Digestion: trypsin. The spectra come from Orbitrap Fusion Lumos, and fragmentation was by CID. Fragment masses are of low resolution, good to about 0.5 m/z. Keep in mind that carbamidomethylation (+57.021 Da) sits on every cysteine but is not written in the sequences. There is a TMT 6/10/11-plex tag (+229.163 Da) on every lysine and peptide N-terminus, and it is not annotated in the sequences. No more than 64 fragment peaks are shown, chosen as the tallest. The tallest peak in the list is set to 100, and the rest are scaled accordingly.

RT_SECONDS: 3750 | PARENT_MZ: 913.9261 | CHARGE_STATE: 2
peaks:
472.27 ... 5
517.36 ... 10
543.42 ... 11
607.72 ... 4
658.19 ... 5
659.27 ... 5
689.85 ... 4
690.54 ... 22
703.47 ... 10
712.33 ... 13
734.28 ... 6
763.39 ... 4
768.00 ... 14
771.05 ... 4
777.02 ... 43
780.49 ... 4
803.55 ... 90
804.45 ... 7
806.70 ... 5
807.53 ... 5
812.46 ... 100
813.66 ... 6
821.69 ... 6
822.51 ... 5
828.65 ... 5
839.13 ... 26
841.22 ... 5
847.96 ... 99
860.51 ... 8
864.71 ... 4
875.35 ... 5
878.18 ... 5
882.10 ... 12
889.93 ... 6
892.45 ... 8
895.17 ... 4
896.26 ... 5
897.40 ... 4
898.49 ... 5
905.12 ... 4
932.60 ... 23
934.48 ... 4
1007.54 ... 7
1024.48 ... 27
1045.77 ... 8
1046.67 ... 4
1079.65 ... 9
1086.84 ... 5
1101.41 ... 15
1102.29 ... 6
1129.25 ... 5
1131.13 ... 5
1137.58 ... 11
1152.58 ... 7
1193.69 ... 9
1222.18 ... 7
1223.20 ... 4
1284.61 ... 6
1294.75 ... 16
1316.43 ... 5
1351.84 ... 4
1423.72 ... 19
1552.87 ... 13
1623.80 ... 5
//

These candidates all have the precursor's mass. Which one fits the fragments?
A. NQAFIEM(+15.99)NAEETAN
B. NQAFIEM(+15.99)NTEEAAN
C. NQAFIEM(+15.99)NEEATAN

B = NQAFIEM(+15.99)NTEEAAN.

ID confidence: confident
Marked peaks:
| m/z | ion |
|---|---|
| 472.27 | b2+ |
| 543.42 | b3+ |
| 690.54 | b4+ |
| 803.55 | b5+ |
| 804.45 | b5+ 13C |
| 905.12 | precursor-H2O++ |
| 932.60 | b6+ |
| 1007.54 | y9-NH3+ |
| 1024.48 | y9+ |
| 1079.65 | b7+ |
| 1137.58 | y10+ |
| 1193.69 | b8+ |
| 1284.61 | y11+ |
| 1294.75 | b9+ |
| 1423.72 | b10+ |
| 1552.87 | b11+ |
| 1623.80 | b12+ |